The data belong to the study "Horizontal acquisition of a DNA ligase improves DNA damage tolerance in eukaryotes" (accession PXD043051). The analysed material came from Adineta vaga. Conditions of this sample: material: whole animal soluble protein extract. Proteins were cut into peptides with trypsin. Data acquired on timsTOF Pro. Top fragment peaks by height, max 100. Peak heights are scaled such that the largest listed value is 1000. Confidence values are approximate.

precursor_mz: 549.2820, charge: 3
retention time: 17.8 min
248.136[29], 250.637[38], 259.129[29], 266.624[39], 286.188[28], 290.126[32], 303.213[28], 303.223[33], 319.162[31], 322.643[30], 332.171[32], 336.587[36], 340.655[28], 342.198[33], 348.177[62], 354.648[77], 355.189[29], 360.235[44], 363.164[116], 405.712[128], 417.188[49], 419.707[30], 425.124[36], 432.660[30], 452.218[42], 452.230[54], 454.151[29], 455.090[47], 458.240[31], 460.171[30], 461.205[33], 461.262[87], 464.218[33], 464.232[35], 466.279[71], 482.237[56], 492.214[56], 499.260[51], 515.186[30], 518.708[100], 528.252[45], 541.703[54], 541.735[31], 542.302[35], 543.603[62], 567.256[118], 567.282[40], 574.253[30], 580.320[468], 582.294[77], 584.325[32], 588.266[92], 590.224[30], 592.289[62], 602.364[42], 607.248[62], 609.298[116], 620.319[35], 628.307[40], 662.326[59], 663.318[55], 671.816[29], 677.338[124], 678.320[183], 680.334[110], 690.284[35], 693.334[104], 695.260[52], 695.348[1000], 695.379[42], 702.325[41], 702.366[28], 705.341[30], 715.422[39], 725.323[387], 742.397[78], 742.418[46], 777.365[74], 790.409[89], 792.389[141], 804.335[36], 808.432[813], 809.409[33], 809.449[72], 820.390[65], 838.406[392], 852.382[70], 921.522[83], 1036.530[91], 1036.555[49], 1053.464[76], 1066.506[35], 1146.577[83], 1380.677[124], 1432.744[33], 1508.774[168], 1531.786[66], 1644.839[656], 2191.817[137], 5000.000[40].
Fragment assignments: y2 +RK at 303.213, y3 +Y at 466.279, y4 +N at 580.320, y5 +D at 695.348, y5 2+ at 348.177, y6 +L at 808.432, y7 +L at 921.522, y7 2+ at 461.262, y11 at 1380.677, y12 +K at 1508.774, b4 at 482.237, b6 +QD at 725.323, b6 2+ at 363.164, b7 +L at 838.406, b7 2+ at 419.707, y2-NH3 at 286.188, y5-H2O at 677.338, y5-NH3 at 678.320, b5-H2O at 592.289, b6-NH3 2+ at 354.648, b7-H2O at 820.390, parent-NH3 3+ at 543.603, int DTQD at 460.171
Peptide call: HKDTQDLLDNYRK
Est. probability: 99%
Monoisotopic mass: 1644.8220 Da; Intensity explained: 49%; Bond coverage: 9 of 12; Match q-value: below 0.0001; Measured neutral mass: 1644.824 Da; Residues the ladder does not order: D3-T4, Q5-D6, R12-K13